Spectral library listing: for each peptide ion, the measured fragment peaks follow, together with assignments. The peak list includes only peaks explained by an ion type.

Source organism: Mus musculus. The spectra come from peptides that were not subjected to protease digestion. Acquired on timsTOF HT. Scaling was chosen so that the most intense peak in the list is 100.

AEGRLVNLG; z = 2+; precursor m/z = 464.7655
Mz:304.6782 int:3 ion:b6-18^2
Mz:598.3687 int:14 ion:a6
Mz:626.3622 int:35 ion:b6
Mz:711.4148 int:13 ion:y7-17
Mz:723.3738 int:9 ion:b7-17
Mz:728.4382 int:6 ion:y7
Mz:740.4048 int:100 ion:b7
Mz:840.4655 int:7 ion:y8-17
Mz:857.4815 int:4 ion:y8
Confidence: high, 99%